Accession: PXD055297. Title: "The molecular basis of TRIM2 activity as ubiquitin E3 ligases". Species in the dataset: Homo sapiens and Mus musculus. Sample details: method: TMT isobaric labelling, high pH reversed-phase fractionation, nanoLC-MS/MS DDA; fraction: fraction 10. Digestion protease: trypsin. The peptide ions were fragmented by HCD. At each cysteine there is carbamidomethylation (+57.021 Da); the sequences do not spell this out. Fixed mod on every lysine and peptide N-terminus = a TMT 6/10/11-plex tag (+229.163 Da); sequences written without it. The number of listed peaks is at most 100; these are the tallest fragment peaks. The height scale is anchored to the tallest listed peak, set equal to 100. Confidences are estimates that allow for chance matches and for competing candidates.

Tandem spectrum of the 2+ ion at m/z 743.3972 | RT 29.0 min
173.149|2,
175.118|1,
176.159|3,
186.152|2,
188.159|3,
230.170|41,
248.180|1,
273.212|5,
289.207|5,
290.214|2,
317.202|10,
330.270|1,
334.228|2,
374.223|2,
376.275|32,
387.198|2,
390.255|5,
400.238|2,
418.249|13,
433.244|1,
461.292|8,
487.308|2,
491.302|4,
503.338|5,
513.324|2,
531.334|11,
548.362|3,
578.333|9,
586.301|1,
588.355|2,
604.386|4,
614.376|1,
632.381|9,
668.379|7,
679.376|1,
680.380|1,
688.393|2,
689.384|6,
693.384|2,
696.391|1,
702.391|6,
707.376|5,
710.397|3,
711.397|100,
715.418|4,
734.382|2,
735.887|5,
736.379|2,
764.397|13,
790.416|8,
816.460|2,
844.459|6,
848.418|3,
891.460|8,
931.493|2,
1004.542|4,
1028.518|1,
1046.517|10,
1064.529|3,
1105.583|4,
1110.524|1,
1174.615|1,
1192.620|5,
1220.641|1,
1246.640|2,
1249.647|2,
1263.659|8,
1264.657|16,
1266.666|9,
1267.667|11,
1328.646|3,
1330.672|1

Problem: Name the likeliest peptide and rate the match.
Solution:
#1 STLTM[Oxidation]ESDK (99%)

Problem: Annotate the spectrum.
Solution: 711.397 = parent-CH4SO(2+) | 230.170 = intact tag | 376.275 = y_1 | 418.249 = b_2 | 531.334 = b_3 | 1046.517 = b_8-CH4SO | 317.202 = b_1 | 632.381 = b_4 | 578.333 = y_3 | 891.460 = y_6-CH4SO | 790.416 = y_5-CH4SO | 844.459 = b_6-CH4SO | 390.255 = a_2 | 289.207 = a_1 | 707.376 = y_4 | 503.338 = a_3 | 604.386 = a_4 | 1004.542 = y_7-CH4SO | 491.302 = y_2 | 715.418 = b_5-CH4SO | 400.238 = b_2-H2O | 513.324 = b_3-H2O | 931.493 = b_7-CH4SO | 1110.524 = b_8 | 614.376 = b_4-H2O